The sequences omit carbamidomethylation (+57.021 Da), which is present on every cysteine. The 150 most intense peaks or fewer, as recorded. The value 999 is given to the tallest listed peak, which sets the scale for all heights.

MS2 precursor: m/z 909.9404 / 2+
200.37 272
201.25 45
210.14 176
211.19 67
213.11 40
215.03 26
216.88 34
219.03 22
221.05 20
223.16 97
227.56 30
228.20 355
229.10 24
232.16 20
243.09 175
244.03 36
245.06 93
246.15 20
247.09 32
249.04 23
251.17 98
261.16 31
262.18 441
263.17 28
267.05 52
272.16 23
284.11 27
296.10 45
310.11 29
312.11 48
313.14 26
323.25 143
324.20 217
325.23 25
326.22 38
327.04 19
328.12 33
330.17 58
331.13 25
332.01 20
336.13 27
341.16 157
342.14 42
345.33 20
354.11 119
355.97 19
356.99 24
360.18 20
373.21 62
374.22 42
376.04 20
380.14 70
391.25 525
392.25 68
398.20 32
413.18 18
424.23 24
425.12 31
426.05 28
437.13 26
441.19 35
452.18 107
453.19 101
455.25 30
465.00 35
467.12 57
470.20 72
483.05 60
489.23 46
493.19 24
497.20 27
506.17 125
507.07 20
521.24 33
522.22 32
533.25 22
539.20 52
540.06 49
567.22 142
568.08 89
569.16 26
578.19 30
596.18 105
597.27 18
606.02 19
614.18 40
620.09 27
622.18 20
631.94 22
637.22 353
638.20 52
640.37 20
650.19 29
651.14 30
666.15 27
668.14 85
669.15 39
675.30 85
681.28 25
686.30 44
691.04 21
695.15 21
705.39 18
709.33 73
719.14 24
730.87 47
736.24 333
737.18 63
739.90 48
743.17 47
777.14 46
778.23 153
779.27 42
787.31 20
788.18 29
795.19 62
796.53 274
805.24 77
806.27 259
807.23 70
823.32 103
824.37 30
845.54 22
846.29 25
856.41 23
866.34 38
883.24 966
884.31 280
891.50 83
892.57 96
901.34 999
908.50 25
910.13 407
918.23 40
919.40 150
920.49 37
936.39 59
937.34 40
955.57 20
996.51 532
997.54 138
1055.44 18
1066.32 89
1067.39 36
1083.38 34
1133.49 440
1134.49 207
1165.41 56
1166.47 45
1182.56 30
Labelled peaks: {"210.14": "b2-H2O+", "228.20": "b2+", "245.06": "y2-NH3+", "262.18": "y2+", "323.25": "b3-H2O+", "324.20": "b3-NH3+", "341.16": "b3+", "391.25": "y3+", "392.25": "y3+ M+1", "452.18": "b4-H2O+", "470.20": "b4+", "506.17": "y4+", "507.07": "y4+ M+1", "539.20": "b5-H2O+", "567.22": "y9++", "637.22": "y5+", "638.20": "y5+ M+1", "668.14": "b6-H2O+", "675.30": "y11++", "686.30": "b6+", "736.24": "y6+", "737.18": "y6+ M+1", "796.53": "y13++", "806.27": "b7-NH3+", "807.23": "b7-NH3+ M+1", "823.32": "b7+", "824.37": "b7+ M+1", "883.24": "y7+", "884.31": "y7+ M+1", "901.34": "precursor-H2O++", "919.40": "b8-NH3+", "920.49": "b8-NH3+ M+1", "936.39": "b8+", "937.34": "b8+ M+1", "996.51": "y8+", "997.54": "y8+ M+1", "1133.49": "y9+", "1134.49": "y9+ M+1", "1182.56": "b10+"}
Assignment: QVLESEHIFVMDESR
Probability: 0.99
PTMs: none
Mass error: +2.4 ppm
Backbone bonds with an ion: 11 of 14
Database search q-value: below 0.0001
Species: Bacillus subtilis
Neutral mass: 1817.866 Da
Residues the ladder does not order: Q1-V2, S5-E6, S14-R15

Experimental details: The biological material was derived from Bacillus subtilis subsp. subtilis NCIB 3610 = ATCC 6051 = DSM 10. The sample: strain: NCIB 3610; material: pellicle biofilm cells; time: 32 h. The digestion used trypsin. The spectra were recorded with HCD fragmentation. Fragment m/z values are accurate only to about 0.5.